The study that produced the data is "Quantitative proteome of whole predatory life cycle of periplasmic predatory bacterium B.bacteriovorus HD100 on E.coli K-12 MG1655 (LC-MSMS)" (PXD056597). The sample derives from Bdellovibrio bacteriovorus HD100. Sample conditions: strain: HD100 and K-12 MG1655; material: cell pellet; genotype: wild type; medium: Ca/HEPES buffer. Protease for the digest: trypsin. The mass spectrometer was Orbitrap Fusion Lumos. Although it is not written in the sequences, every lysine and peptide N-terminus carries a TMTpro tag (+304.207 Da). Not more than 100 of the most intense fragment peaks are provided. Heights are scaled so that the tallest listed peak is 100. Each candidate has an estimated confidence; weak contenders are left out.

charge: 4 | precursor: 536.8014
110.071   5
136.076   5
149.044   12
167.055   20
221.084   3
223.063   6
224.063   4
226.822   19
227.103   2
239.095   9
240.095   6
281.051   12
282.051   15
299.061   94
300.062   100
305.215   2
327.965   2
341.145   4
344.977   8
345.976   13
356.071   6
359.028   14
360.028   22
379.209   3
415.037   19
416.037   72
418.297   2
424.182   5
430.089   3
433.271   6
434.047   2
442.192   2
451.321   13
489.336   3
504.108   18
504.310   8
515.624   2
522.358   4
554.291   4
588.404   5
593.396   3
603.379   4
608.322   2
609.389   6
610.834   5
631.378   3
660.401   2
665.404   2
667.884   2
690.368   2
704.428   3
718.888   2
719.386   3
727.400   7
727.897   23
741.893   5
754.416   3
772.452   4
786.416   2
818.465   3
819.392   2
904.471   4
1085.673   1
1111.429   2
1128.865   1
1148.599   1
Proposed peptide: QAVTNPENTIYSAK
Estimated confidence: very likely
Elemental formula: C82[13C]14H156N20[15N]4O30
Precursor error: -0.2 ppm
Explained intensity: 9%
Bonds covered: 9 of 13
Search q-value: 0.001
Species: Bdellovibrio bacteriovorus
Order not shown by the fragments: P6-I10
Ion assignments: Imm-Y at 136.08, intact tag at 305.22, b1 at 433.27, y1 at 451.32, b2 at 504.31, y2 at 522.36, b3 at 603.38, y3 at 609.39, b4 at 704.43, y4 at 772.45, b5 at 818.47